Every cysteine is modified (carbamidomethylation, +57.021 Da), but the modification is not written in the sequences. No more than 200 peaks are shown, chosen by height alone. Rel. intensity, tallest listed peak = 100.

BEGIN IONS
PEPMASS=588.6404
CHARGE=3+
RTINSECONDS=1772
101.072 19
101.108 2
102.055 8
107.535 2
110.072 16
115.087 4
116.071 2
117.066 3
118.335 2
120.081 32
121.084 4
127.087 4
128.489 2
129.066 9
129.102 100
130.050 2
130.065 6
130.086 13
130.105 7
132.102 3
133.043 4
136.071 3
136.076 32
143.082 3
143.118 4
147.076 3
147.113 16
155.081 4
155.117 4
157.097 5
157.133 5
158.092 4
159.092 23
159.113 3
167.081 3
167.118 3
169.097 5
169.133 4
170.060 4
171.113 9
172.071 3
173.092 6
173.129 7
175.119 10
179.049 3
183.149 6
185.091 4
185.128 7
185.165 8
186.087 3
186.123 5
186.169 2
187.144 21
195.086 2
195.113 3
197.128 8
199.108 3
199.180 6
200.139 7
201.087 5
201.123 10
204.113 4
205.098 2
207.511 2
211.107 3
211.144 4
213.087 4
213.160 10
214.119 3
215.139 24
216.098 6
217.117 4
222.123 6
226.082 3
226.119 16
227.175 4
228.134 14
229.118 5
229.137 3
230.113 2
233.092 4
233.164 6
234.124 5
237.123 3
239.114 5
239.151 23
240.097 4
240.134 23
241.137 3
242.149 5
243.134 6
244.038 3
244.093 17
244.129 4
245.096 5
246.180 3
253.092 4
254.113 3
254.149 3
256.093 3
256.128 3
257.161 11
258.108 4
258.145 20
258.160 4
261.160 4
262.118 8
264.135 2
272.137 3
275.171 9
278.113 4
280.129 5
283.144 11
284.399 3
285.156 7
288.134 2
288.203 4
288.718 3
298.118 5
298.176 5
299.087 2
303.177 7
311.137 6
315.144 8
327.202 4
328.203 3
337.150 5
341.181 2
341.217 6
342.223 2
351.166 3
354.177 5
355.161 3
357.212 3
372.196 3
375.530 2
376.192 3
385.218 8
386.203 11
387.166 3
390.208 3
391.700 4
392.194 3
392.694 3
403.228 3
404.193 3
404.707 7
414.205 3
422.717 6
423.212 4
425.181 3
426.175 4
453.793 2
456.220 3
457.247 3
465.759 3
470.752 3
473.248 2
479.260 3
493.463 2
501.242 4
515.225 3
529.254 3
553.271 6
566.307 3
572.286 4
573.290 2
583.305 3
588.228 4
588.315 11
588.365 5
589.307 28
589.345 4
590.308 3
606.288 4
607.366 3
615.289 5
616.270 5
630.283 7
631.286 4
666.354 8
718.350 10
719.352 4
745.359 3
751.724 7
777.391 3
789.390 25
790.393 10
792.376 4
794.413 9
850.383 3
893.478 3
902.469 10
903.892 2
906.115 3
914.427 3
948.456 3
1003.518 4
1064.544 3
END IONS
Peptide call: QKNFDKTLAEWQQK, probability 0.99
Modifications: none
Theoretical neutral mass: 1762.9002 Da
Precursor error: -0.5 ppm
Backbone bonds with an ion: 9 of 13
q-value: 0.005
Order taken from the database: Q1-K2, N3-D5, E10-W11
Assigned peaks: a1 at 101.072 | imm K at 101.108 | imm E at 102.055 | imm F at 120.081 | imm F isotope at 121.084 | y1-H2O at 129.102 | y1-NH3 at 130.086 | y1 at 147.113 | imm W at 159.092 | b2-H2O at 239.151 | b2-NH3 at 240.134 | b2-NH3 isotope at 241.137 | b2 at 257.161 | y2-NH3 at 258.145 | y2 at 275.171 | y5-NH3++ at 351.166 | b3-NH3 at 354.177 | b6-H2O++ at 372.196 | y3-H2O at 385.218 | y3-NH3 at 386.203 | int. AEW at 387.166 | y3 at 403.228 | b7-H2O++ at 422.717 | b7-NH3++ at 423.212 | b8-H2O++ at 479.260 | b4-NH3 at 501.242 | int. AEWQ at 515.225 | y9++ at 566.307 | y4-NH3 at 572.286 | y4-NH3 isotope at 573.290 | b5-H2O at 615.289 | b5-NH3 at 616.270 | y5 at 718.350 | y5 isotope at 719.352 | y6 at 789.390 | y6 isotope at 790.393 | y7 at 902.469 | y8 at 1003.518

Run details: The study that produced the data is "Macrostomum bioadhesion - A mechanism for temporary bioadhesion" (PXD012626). Taxonomy: Macrostomum lignano. Sample details: strain: DV1. The protease used was trypsin. Fragmentation by HCD; spectra measured on Q Exactive.